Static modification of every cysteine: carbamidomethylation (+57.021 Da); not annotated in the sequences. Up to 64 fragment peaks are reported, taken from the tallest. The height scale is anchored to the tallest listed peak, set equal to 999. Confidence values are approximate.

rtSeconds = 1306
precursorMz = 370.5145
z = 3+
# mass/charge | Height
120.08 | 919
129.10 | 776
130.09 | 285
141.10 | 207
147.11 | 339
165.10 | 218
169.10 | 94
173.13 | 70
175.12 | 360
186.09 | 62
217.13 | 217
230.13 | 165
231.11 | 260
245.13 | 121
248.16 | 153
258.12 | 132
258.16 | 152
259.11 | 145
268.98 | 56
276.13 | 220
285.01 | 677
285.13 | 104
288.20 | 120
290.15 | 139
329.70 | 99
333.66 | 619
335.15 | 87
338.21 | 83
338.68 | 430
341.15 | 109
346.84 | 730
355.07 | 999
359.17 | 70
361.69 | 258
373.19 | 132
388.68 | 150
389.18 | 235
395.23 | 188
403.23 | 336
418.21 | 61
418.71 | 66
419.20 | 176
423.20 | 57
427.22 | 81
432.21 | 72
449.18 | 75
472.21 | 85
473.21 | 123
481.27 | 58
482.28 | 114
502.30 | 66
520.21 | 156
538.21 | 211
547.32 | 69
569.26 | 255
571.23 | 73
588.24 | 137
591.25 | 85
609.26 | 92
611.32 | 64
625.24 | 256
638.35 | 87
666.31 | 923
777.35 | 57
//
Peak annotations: 175.12 -> y1 +R | 335.15 -> y2 +C | 472.21 -> y3 +H | 569.26 -> y4 +P | 285.13 -> y4(2+) | 666.31 -> y5 +P | 333.66 -> y5(2+) | 346.84 -> y8(3+) +PFQ | 169.10 -> b2 +AP | 777.35 -> y6-17 | 389.18 -> y6-17(2+) | 141.10 -> a2 | 373.19 -> internal PFQ | 120.08 -> imm. F
Shortlist:
- APFQPPHCR	almost certain
Formula: C49H72N16O12S
Precursor mass error: -1.8 ppm
Matched intensity: 34%
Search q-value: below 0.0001
Order taken from the database: F3-Q4

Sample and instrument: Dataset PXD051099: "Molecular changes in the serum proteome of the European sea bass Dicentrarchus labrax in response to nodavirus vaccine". This sample is of Dicentrarchus labrax origin. Proteolysis: trypsin. Recorded on Orbitrap Exploris 480.